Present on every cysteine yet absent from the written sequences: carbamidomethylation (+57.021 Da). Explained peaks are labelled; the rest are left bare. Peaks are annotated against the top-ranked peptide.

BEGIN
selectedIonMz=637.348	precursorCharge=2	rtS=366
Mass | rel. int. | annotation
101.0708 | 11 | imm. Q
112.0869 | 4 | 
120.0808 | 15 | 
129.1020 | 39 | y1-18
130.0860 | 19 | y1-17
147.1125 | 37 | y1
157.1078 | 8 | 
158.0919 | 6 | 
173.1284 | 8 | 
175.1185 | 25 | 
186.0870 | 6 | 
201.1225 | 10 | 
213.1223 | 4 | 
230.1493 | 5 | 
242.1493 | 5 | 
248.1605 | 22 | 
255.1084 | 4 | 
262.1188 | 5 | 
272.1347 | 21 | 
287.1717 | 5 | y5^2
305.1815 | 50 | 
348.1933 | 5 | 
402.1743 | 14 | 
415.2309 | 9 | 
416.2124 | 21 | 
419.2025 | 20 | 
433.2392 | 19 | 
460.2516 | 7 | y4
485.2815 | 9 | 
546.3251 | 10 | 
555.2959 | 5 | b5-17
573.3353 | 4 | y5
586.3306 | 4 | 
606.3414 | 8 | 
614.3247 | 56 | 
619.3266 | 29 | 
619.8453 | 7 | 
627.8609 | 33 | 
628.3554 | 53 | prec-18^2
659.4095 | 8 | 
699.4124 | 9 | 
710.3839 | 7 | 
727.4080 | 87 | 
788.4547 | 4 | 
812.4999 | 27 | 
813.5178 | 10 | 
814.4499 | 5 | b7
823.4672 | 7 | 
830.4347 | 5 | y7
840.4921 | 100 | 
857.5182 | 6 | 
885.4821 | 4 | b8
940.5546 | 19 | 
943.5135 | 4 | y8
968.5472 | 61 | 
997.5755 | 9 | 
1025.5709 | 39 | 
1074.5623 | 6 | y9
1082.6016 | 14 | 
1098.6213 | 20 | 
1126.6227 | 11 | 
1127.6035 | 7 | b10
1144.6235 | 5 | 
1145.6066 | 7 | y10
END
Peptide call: KAMLQEIANQK (very high)
Modified residues: none; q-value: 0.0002; Precursor neutral mass: 1272.681 Da

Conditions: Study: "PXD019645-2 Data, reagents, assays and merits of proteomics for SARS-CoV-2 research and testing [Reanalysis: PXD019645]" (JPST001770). The peptides come from proteins digested with trypsin. Instrument for these spectra: Orbitrap Fusion Lumos.